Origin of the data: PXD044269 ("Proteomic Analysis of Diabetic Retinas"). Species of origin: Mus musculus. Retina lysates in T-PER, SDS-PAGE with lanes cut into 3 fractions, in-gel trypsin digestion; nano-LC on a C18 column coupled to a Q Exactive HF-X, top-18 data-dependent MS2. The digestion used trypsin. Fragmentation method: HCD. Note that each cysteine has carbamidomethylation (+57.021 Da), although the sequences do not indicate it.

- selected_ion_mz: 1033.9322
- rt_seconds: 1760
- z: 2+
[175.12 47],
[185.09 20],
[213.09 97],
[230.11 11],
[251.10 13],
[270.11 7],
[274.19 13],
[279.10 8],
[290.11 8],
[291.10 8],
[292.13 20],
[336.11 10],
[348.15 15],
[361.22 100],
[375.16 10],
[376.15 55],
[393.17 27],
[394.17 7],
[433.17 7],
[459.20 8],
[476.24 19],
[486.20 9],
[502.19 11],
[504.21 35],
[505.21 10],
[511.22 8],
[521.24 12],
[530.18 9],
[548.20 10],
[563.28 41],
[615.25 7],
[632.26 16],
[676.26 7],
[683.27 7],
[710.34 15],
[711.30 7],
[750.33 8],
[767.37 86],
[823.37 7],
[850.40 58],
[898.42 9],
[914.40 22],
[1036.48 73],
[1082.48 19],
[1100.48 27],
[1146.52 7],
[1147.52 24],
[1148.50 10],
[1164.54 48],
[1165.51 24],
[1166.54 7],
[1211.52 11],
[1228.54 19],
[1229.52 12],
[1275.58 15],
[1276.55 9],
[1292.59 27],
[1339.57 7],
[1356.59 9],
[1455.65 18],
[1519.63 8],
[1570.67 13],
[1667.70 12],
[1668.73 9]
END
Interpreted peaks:
175.12,y(1)+
274.19,y(2)+
361.22,y(3)+
476.24,y(4)+
563.28,y(5)+
710.34,y(6)+
767.37,y(7)+
914.40,y(8)+
1100.48,y(9)+
1228.54,y(10)+
1356.59,y(11)+
336.11,b(3)+
433.17,b(4)+
548.20,b(5)+
750.33,y(7)-NH3+
850.40,y(8)-CH4SO+
1036.48,y(9)-CH4SO+
1082.48,y(9)-H2O+
1164.54,y(10)-CH4SO+
1211.52,y(10)-NH3+
1292.59,y(11)-CH4SO+
1339.57,y(11)-NH3+
530.18,b(5)-H2O+
292.13,int. GFS
376.15,int. DYP
504.21,int. PDYQ
632.26,int. PDYQQ
Best candidate: GDYPDYQQWM(ox)GFSDSVR - 99%
Modified residues: oxidation on M10
Formula: C91H123N23O31S
Calculated monoisotopic mass: 2065.8476 Da
Precursor mass error: +1.1 ppm
Bonds covered: 14 of 16
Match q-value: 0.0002
Order taken from the database: G1-Y3